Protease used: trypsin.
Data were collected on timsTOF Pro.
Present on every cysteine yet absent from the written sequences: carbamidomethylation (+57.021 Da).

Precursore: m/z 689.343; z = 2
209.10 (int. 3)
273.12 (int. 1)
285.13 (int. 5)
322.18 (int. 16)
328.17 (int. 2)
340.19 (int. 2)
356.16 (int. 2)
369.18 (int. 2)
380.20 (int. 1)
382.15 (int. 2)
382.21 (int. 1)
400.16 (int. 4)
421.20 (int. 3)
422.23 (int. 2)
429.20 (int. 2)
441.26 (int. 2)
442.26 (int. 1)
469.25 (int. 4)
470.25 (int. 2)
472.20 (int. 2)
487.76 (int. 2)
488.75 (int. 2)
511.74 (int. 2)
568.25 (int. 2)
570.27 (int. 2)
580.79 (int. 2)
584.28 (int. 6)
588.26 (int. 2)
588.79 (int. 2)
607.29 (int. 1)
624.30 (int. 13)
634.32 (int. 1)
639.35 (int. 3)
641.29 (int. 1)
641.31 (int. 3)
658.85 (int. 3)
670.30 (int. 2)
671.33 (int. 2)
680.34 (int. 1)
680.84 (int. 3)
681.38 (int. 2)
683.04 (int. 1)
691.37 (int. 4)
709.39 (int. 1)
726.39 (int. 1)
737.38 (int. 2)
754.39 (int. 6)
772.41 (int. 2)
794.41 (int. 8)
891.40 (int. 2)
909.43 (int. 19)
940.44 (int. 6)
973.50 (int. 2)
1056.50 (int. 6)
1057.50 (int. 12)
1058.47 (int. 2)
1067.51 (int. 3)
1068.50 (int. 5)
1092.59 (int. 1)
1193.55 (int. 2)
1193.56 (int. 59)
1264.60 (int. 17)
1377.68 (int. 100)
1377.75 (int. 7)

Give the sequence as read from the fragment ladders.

At charge 2+, a precursor m/z of 689.343 gives a neutral mass of 1376.671 Da.

y series (read from the C-terminus; start 19.018, water plus a proton):
y ion 624.30: +605.28 = an unresolved gap
y ion 737.38: +113.08 = L/I
y ion 794.41: +57.03 = G
y ion 909.43: +115.02 = D
y ion 1056.50: +147.07 = F
y ion 1193.56: +137.06 = H
y ion 1264.60: +71.04 = A
Mass difference, last y ion to MH+: 113.08 = L/I

Beginning at a proton (1.007), read the b ions from the N-terminus:
b ion 322.18: +321.17 = an unresolved gap
b ion 469.25: +147.07 = F
b ion 584.28: +115.03 = D
b ion 641.31: +57.03 = G
b ion 754.39: +113.08 = L/I
b ion 940.44: +186.05 = a gap that fits A + D, or E + G (order open)
b ion 1068.50: +128.06 = Q
Subtracting water and the last b ion from MH+: 291.17 = a gap that fits K + Y (order open)

That gives LAHFDGL<gap 186.05>Q<gap 291.17>; these steps do not settle the rest. L = Leu or Ile.

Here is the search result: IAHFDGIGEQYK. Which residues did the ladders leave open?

GE weighs 186.064, for the gap of 186.05.
YK weighs 291.158, for the gap of 291.17.
Calculated mass 1376.672 Da; observed 1376.671 Da.

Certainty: 99%
Fragment matches:
209.10 → AH internal
285.13 → HF internal
322.18 → b3
400.16 → HFD internal
421.20 → y3-NH3
441.26 → a4
469.25 → b4
584.28 → b5
607.29 → b11-H2O++
624.30 → y5
641.31 → b6
680.34 → prec-H2O++
680.84 → prec-NH3++
737.38 → y6
754.39 → b7
794.41 → y7
909.43 → y8
940.44 → b9
1056.50 → y9
1068.50 → b10
1193.56 → y10
1264.60 → y11
1377.68 → prec